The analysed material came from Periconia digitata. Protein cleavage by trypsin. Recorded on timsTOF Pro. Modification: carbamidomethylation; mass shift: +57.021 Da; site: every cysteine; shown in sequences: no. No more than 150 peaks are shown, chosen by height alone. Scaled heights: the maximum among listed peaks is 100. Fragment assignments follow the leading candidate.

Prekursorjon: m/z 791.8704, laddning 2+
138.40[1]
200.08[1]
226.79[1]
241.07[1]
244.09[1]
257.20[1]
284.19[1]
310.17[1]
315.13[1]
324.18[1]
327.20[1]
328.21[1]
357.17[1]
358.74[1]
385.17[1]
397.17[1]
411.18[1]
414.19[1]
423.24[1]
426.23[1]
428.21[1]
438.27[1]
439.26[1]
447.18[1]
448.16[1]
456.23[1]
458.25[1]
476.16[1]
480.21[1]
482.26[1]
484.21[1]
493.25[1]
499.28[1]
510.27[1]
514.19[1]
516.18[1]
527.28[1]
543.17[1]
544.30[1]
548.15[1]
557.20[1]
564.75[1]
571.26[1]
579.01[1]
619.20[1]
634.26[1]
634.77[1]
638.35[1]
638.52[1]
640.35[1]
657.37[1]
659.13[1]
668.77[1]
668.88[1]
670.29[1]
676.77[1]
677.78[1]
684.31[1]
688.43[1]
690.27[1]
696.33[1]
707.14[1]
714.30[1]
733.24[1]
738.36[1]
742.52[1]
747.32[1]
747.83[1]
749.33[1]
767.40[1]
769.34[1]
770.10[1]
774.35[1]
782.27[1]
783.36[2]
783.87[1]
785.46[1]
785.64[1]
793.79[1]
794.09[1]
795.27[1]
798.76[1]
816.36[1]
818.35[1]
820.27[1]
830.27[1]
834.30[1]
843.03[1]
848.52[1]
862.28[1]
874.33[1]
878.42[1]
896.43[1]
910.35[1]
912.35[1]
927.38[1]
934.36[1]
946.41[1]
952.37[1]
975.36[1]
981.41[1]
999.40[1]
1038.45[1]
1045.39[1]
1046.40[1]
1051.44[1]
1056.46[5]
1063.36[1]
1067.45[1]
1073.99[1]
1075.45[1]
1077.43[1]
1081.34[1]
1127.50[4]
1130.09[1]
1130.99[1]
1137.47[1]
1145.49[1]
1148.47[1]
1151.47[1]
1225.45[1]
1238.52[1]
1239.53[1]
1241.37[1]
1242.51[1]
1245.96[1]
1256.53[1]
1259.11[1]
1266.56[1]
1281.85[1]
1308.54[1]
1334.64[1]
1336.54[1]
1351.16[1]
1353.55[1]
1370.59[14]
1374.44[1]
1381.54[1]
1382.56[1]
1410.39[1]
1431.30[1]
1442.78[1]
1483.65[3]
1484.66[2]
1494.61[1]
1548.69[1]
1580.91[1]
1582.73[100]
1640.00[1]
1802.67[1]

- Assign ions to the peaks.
  438.27 is y3 +YKK, 638.35 is y5 +EA, 767.40 is y6 +E, 896.43 is y7 +E, 1056.46 is y8 +C, 1127.50 is y9 +A, 1256.53 is y10 +E, 1370.59 is y11 +N, 1483.65 is y12 +L, 327.20 is b3 +VLN, 527.28 is b5 +EA, 816.36 is b7 +CE, 1145.49 is b10 +EEA, 1308.54 is b11 +Y, 257.20 is y2-H2O, 878.42 is y7-H2O, 1038.45 is y8-H2O, 1238.52 is y10-H2O, 1353.55 is y11-NH3, 310.17 is b3-NH3, 670.29 is b6-NH3, 927.38 is b8-H2O, 783.36 is prec-NH3²⁺, 1582.73 is prec, 315.13 is int(NEA), 428.21 is int(LNEA), 1239.53 is y10-H2O iso1, 1484.66 is y12 iso1

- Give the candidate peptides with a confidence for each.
  VLNEACEEEAYKK, 99%